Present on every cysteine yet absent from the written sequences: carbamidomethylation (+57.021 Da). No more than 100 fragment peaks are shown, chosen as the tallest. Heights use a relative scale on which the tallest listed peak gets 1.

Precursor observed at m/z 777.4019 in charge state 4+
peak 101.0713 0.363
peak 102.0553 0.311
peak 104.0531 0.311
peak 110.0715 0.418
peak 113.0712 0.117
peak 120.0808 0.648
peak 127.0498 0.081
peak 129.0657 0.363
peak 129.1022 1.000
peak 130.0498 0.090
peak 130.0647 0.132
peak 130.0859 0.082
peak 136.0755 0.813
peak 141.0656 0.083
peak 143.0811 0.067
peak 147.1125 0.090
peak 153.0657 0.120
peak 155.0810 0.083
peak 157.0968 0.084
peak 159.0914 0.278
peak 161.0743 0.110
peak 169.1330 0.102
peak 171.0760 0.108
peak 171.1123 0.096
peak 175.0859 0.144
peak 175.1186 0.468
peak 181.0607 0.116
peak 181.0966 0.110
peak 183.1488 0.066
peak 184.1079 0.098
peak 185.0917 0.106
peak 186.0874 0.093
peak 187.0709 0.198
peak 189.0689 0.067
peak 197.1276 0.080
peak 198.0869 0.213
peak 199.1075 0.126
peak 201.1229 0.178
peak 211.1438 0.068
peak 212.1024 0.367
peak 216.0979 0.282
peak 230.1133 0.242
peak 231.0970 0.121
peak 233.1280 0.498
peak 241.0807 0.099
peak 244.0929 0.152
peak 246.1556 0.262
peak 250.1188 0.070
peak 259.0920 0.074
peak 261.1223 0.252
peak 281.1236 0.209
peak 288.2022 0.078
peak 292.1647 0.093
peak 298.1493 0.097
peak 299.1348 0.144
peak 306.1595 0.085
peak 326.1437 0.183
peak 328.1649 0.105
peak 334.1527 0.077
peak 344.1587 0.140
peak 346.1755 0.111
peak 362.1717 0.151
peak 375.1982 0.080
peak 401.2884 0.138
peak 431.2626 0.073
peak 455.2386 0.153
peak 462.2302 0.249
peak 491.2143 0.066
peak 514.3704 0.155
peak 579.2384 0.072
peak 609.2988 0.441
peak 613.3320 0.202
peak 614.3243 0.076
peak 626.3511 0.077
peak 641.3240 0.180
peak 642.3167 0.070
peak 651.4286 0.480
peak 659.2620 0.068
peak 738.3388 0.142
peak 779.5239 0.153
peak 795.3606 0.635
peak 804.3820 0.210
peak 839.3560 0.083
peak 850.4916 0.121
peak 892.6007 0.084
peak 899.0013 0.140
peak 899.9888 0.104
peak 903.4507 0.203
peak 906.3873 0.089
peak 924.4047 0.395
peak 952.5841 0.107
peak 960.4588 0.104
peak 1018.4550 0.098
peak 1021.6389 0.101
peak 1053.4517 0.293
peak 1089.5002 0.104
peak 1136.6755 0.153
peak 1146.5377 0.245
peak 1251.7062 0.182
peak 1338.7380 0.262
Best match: GATNPYTEANYKPTFLSDDELKHLILR
Assignment confidence: high
Formula: C140H216N36O44
Theoretical neutral mass: 3105.5771 Da
Bonds covered: 14 of 26
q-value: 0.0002
Source protein: Basic helix-loop-helix ARNT-like protein 1 (BMAL1, O00327)
Position in protein: 127-153
Taxon: Homo sapiens
Order not shown by the fragments: G1-A2, P5-K12, P13-L16, D19-E20
Peaks accounted for: 175.1186 y1; 288.2022 y2; 401.2884 y3; 514.3704 y4; 651.4286 y5; 779.5239 y6; 892.6007 y7; 1136.6755 y9; 1251.7062 y10; 626.3511 y10++; 1338.7380 y11; 899.0013 y15++; 129.0657 b2; 230.1133 b3; 344.1587 b4; 212.1024 b3-H2O; 326.1437 b4-H2O; 101.0713 a2; 328.1649 int. PTF-H2O; 346.1755 int. PTF; 362.1717 int. PYT; 491.2143 int. PYTE; 102.0553 imm. E; 110.0715 imm. H; 120.0808 imm. F; 136.0755 imm. Y
Looks chimeric with: AFVHWYVGEGMEEGEFSEAR/3 at m/z 777.34, with 246.1556 y2; 375.1982 y3; 455.2386 b4; 462.2302 y4; 609.2988 y5; 738.3388 y6; 795.3606 y7; 804.3820 b6; 903.4507 b7; 924.4047 y8; 1053.4517 y9; 1146.5377 b10

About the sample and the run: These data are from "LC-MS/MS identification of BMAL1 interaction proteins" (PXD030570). Species: Homo sapiens. The study examines how the circadian clock protein BMAL1 protects primate mesenchymal progenitor cells from aging by stabilizing heterochromatin and silencing LINE1. This dataset identifies BMAL1-interacting proteins by pull-down with BMAL1 as bait compared with a luciferase (Luc) control, followed by LC-MS/MS. The sample was digested using trypsin. Fragmentation by HCD; spectra measured on Q Exactive.